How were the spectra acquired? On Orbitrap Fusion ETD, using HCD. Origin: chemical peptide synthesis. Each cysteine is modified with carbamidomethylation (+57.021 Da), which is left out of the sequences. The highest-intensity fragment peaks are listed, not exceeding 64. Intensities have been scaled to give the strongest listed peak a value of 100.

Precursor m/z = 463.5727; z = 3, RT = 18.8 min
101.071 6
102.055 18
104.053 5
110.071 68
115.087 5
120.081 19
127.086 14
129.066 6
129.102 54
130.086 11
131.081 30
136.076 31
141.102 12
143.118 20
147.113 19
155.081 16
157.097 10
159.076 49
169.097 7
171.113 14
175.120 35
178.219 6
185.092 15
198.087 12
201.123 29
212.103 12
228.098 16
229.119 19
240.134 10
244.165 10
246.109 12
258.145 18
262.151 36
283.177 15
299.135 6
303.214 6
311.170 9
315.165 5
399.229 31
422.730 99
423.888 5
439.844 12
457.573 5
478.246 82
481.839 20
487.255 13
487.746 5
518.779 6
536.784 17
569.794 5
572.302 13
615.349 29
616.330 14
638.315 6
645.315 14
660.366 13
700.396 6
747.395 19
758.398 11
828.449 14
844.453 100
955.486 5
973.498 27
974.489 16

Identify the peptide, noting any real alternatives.
TGSAVEPSDEIKR
Match confidence: confident
Also possible: none in contention

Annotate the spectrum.
- immonium E, 102.055
- a2, 131.081
- int(AV-CO), 143.118
- int(PS-CO), 157.097
- b2, 159.076
- int(AV), 171.113
- y1, 175.120
- int(PS), 185.092
- int(VE-CO), 201.123
- b3-H2O, 228.098
- int(VE), 229.119
- int(SAV-H2O), 240.134
- b3, 246.109
- int(SAV), 258.145
- b4-H2O, 299.135
- y2, 303.214
- int(GSAV), 315.165
- y7 2+, 422.730
- precursor-H2O 3+, 457.573
- y8-H2O 2+, 478.246
- y8 2+, 487.255
- y9 2+, 536.784
- y10 2+, 572.302
- y5, 660.366
- y6, 747.395
- y7, 844.453
- y8-H2O, 955.486
- y8, 973.498
- y8 isotope, 974.489

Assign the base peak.
m/z 844.453 is due to y7, that is, the last 7 residues (PSDEIKR), charge 1+.